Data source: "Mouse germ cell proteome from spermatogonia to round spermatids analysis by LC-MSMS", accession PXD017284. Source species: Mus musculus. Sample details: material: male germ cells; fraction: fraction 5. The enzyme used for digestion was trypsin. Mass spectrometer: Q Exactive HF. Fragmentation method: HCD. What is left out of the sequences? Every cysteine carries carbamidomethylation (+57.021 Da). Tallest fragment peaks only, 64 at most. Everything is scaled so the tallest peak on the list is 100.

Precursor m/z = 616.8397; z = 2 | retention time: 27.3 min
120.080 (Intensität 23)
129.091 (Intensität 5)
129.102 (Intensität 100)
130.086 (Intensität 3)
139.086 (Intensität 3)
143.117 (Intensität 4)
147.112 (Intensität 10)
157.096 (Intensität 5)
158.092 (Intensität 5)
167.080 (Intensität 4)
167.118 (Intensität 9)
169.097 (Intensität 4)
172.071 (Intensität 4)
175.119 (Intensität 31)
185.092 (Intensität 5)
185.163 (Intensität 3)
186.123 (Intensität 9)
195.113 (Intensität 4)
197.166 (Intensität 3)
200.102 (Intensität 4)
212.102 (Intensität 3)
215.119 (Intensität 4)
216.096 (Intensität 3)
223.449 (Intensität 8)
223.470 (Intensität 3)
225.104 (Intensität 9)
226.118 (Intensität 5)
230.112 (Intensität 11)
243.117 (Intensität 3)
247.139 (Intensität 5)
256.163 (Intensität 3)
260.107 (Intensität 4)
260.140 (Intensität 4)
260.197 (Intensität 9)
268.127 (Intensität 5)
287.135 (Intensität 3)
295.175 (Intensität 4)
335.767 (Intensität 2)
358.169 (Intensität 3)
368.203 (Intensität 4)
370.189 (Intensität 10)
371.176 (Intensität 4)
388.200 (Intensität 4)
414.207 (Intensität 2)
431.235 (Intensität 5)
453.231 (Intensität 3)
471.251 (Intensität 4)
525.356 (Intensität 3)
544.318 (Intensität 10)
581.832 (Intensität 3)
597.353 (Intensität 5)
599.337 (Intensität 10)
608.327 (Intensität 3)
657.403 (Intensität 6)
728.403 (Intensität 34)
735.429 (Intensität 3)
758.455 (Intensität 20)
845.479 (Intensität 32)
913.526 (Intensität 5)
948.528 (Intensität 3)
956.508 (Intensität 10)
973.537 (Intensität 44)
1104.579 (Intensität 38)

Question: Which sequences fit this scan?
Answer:
* KMQSTLINAAR, probability 99%

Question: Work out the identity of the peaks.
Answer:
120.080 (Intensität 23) [n/a]
129.091 (Intensität 5) [n/a]
129.102 (Intensität 100) [n/a]
130.086 (Intensität 3) [n/a]
139.086 (Intensität 3) [n/a]
143.117 (Intensität 4) [n/a]
147.112 (Intensität 10) [n/a]
157.096 (Intensität 5) [n/a]
158.092 (Intensität 5) [y1-NH3]
167.080 (Intensität 4) [n/a]
167.118 (Intensität 9) [n/a]
169.097 (Intensität 4) [n/a]
172.071 (Intensität 4) [n/a]
175.119 (Intensität 31) [y1]
185.092 (Intensität 5) [n/a]
185.163 (Intensität 3) [n/a]
186.123 (Intensität 9) [n/a]
195.113 (Intensität 4) [n/a]
197.166 (Intensität 3) [n/a]
200.102 (Intensität 4) [n/a]
212.102 (Intensität 3) [n/a]
215.119 (Intensität 4) [n/a]
216.096 (Intensität 3) [n/a]
223.449 (Intensität 8) [n/a]
223.470 (Intensität 3) [n/a]
225.104 (Intensität 9) [n/a]
226.118 (Intensität 5) [n/a]
230.112 (Intensität 11) [n/a]
243.117 (Intensität 3) [b2-NH3]
247.139 (Intensität 5) [n/a]
256.163 (Intensität 3) [n/a]
260.107 (Intensität 4) [n/a]
260.140 (Intensität 4) [b2]
260.197 (Intensität 9) [n/a]
268.127 (Intensität 5) [n/a]
287.135 (Intensität 3) [n/a]
295.175 (Intensität 4) [n/a]
335.767 (Intensität 2) [n/a]
358.169 (Intensität 3) [n/a]
368.203 (Intensität 4) [n/a]
370.189 (Intensität 10) [b3-H2O]
371.176 (Intensität 4) [b3-NH3]
388.200 (Intensität 4) [b3]
414.207 (Intensität 2) [y4-NH3]
431.235 (Intensität 5) [y4]
453.231 (Intensität 3) [n/a]
471.251 (Intensität 4) [n/a]
525.356 (Intensität 3) [n/a]
544.318 (Intensität 10) [y5]
581.832 (Intensität 3) [n/a]
597.353 (Intensität 5) [n/a]
599.337 (Intensität 10) [n/a]
608.327 (Intensität 3) [precursor-NH3 2+]
657.403 (Intensität 6) [y6]
728.403 (Intensität 34) [n/a]
735.429 (Intensität 3) [n/a]
758.455 (Intensität 20) [y7]
845.479 (Intensität 32) [y8]
913.526 (Intensität 5) [n/a]
948.528 (Intensität 3) [n/a]
956.508 (Intensität 10) [y9-NH3]
973.537 (Intensität 44) [y9]
1104.579 (Intensität 38) [y10]